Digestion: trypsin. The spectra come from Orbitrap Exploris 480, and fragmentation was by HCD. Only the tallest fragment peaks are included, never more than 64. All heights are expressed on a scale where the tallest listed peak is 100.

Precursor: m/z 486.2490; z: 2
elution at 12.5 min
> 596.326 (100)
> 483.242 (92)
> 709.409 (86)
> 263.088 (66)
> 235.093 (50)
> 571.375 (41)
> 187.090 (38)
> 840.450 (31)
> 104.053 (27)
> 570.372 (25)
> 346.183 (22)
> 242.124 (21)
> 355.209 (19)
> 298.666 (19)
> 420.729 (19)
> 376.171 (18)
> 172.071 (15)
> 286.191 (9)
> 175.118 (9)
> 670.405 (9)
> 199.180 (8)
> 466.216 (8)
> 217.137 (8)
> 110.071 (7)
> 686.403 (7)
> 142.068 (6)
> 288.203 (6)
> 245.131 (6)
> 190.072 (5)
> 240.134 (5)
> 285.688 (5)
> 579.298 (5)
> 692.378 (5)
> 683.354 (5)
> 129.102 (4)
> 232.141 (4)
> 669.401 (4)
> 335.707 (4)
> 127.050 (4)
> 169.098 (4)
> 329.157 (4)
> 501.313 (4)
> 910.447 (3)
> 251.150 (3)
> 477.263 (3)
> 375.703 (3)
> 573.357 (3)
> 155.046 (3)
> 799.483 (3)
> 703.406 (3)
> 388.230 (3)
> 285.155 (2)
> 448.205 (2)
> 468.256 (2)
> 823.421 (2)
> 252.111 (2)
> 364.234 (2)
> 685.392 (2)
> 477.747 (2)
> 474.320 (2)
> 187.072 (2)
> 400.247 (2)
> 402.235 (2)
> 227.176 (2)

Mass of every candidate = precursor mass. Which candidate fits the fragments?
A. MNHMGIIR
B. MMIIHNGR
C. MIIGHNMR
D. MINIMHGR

Answer: B

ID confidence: 99%
What each peak is: 596.326 is y5, 483.242 is y4, 709.409 is y6, 263.088 is b2, 235.093 is a2, 840.450 is y7, 104.053 is immonium M, 346.183 is y3, 242.124 is y4^2+, 355.209 is y6^2+, 298.666 is y5^2+, 420.729 is y7^2+, 376.171 is b3, 172.071 is internal NG, 175.118 is y1, 199.180 is internal II-28, 466.216 is y4-17, 217.137 is internal MI-28, 110.071 is immonium H, 245.131 is internal MI, 579.298 is y5-17, 692.378 is y6-17, 232.141 is y2, 329.157 is y3-17, 251.150 is internal IH, 823.421 is y7-17, 252.111 is internal HN, 364.234 is internal IIH, 227.176 is internal II